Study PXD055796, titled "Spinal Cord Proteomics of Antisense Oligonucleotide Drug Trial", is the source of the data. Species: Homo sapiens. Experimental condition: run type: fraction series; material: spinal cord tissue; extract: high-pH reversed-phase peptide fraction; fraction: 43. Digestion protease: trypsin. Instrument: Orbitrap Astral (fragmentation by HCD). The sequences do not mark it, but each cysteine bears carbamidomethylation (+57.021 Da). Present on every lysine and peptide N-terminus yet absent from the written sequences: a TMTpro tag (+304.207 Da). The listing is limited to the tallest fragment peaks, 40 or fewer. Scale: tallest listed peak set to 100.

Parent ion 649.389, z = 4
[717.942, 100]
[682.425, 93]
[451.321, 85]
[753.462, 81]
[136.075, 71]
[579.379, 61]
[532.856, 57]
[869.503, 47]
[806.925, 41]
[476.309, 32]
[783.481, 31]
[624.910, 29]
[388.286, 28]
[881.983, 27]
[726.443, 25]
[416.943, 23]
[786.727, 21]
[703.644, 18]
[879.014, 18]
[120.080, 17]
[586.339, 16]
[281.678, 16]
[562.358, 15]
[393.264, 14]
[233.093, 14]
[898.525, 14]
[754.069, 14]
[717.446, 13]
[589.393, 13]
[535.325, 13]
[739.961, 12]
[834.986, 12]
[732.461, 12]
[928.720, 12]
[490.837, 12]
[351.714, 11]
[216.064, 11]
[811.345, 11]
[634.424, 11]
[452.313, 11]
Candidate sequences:
* KVDIIADAAYSIFQK | 99%
Modifications: only the fixed ones | Elemental formula: C102[13C]21H199N21[15N]6O32 | Share of listed intensity explained: 65% | Backbone bonds with an ion: 11 of 14 | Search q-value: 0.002 | Protein's organism: Homo sapiens | Observed mass: 2593.527 Da | Residues whose order the peaks leave open: K1-D3, S11-I12
Peaks accounted for:
[717.942, 100] = b8^2+
[682.425, 93] = b7^2+
[451.321, 85] = y1
[753.462, 81] = b9^2+
[136.075, 71] = imm(Y)
[579.379, 61] = y2
[532.856, 57] = b4^2+
[869.503, 47] = b11-H2O^2+
[806.925, 41] = unassigned
[476.309, 32] = b3^2+
[783.481, 31] = unassigned
[624.910, 29] = b6^2+
[388.286, 28] = unassigned
[881.983, 27] = unassigned
[726.443, 25] = y3
[416.943, 23] = unassigned
[786.727, 21] = unassigned
[703.644, 18] = unassigned
[879.014, 18] = unassigned
[120.080, 17] = imm(F)
[586.339, 16] = unassigned
[281.678, 16] = y2-NH3^2+
[562.358, 15] = y2-NH3
[393.264, 14] = unassigned
[233.093, 14] = unassigned
[898.525, 14] = unassigned
[754.069, 14] = unassigned
[717.446, 13] = unassigned
[589.393, 13] = b5^2+
[535.325, 13] = unassigned
[739.961, 12] = unassigned
[834.986, 12] = b10^2+
[732.461, 12] = unassigned
[928.720, 12] = unassigned
[490.837, 12] = unassigned
[351.714, 11] = unassigned
[216.064, 11] = unassigned
[811.345, 11] = unassigned
[634.424, 11] = unassigned
[452.313, 11] = unassigned